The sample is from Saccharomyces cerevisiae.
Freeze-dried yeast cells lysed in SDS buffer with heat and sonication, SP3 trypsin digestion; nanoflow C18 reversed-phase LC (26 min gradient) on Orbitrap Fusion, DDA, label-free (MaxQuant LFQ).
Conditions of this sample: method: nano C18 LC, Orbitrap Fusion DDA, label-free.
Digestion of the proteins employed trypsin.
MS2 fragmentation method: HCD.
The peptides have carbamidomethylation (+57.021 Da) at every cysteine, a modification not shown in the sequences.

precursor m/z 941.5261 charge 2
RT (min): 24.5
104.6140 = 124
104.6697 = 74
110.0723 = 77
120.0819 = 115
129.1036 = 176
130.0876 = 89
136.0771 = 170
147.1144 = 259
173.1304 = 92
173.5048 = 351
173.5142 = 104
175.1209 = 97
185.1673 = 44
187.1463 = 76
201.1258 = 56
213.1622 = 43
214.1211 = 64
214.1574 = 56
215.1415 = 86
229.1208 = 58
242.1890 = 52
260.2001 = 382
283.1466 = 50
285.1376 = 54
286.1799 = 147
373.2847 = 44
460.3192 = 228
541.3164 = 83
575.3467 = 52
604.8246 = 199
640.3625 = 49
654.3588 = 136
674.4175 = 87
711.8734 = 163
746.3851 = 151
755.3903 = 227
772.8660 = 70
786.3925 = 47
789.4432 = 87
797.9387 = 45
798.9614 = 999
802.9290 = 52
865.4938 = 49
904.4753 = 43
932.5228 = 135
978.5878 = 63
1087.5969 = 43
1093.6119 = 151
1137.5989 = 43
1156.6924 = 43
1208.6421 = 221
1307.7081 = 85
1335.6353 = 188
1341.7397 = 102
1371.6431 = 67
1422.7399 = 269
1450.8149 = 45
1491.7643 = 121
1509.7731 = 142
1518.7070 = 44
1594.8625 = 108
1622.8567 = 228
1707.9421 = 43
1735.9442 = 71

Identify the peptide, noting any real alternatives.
{"LGDVRPLNIDDVDSIIK": "confident, 99%"}

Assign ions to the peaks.
129.1036 is y1-H2O, 130.0876 is y1-NH3, 147.1144 is y1, 173.1304 is internal SI-CO, 201.1258 is internal SI, 229.1208 is internal ID, 242.1890 is y2-H2O, 260.2001 is y2, 373.2847 is y3, 460.3192 is y4, 541.3164 is b5, 575.3467 is y5, 604.8246 is b11^2, 654.3588 is b12^2, 674.4175 is y6, 711.8734 is b13^2, 746.3851 is b14-H2O^2, 755.3903 is b14^2, 789.4432 is y7, 798.9614 is y14^2, 802.9290 is b15-H2O^2, 865.4938 is b8, 904.4753 is y8, 932.5228 is precursor-H2O^2, 978.5878 is b9, 1093.6119 is b10, 1208.6421 is b11, 1307.7081 is b12, 1341.7397 is y12, 1422.7399 is b13, 1491.7643 is b14-H2O, 1509.7731 is b14, 1594.8625 is a15, 1622.8567 is b15, 1707.9421 is a16, 1735.9442 is b16